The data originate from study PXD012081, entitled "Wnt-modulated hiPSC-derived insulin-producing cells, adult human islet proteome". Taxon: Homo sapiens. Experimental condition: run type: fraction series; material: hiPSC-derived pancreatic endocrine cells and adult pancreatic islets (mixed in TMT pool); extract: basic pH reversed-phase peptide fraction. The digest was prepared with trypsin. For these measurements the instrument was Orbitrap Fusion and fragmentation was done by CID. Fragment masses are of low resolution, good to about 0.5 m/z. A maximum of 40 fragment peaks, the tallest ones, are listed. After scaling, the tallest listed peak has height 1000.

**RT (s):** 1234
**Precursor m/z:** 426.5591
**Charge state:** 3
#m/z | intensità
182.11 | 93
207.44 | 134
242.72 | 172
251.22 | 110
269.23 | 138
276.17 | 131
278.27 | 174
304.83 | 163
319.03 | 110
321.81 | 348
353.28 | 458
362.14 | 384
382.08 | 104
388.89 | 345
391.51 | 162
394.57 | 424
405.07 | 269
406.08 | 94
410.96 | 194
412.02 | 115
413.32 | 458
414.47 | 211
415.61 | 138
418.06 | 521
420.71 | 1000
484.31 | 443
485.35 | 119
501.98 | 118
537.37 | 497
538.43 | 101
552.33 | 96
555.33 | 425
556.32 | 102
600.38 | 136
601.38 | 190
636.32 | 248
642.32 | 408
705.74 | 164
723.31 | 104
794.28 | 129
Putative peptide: [TMT6plex]-FC[Carbamidomethyl]VSAAHTR
Confidence in the match: very strong
Runners-up: none
Modifications: a TMT 6/10/11-plex tag on the N-terminus and carbamidomethylation on C2 | Molecular formula: C52[13C]4H89N16[15N]O15S | Monoisotopic mass: 1276.6549 Da | Matched intensity: 67% | Cleavages seen: 7 of 8 | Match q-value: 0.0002 | Taxon: Homo sapiens | Residues the ladder does not order: F1-C2
Interpreted peaks: y3 2+ 207.44, y4 2+ 242.72, y5-H2O 2+ or b2 2+ 269.23, y2 276.17, y5 2+ 278.27, y6 2+ 321.81, b4-H2O 2+ 353.28, b4 2+ 362.14, b5-H2O 2+ 388.89, y3 413.32, precursor-H2O 3+ 420.71, y4 484.31, y4 isotope 485.35, b7 2+ 501.98, b2 537.37, b2 isotope 538.43, b8 2+ 552.33, y5 555.33, y5 isotope 556.32, b3 636.32, y6 642.32, b4 723.31, b5 794.28